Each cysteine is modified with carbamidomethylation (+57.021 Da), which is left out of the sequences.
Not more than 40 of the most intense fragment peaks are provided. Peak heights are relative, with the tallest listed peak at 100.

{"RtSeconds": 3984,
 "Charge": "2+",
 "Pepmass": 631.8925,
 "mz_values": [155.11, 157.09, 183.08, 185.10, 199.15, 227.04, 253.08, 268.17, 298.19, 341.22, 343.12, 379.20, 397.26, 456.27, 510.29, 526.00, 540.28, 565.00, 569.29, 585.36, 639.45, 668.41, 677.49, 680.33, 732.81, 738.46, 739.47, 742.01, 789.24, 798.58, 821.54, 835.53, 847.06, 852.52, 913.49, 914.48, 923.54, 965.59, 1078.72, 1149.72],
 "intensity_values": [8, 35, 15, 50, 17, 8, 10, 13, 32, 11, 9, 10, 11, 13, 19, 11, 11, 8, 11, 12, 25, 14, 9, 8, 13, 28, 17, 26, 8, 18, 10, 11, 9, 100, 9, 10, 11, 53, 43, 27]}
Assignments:
y1 155.11
y2 268.17
y3 397.26
y4 510.29
y5 639.45
y6 738.46
y7 852.52
y8 965.59
y9 1078.72
y10 1149.72
b2 185.10
b3 298.19
y3-H2O 379.20
y7-NH3 835.53
a2 157.09
y6+i 739.47
Best hit: IALLNVELELK[Label:13C(6)15N(2)] - 0.99
Chemical formula: C52[13C]6H103N11[15N]2O17
Mass error: -2.6 ppm
Intensity explained: 63%
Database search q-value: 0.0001
Observed mass: 1261.770 Da
Order taken from the database: none

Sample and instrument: Biological source: Homo sapiens. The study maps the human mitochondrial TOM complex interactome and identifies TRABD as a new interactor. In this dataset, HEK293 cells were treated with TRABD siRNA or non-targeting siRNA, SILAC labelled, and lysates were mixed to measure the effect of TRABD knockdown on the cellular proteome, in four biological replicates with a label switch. Sample details: strain: HEK293 Flp-In T-REx; material: whole cell lysate; medium: SILAC DMEM high glucose with 10% dialyzed FBS; time: 72 h after siRNA transfection; silac mix: TRABD siRNA versus non-targeting siRNA. The digestion used trypsin. These are HCD spectra acquired on Orbitrap Ascend. MS2 resolution: low (0.5 m/z tolerance).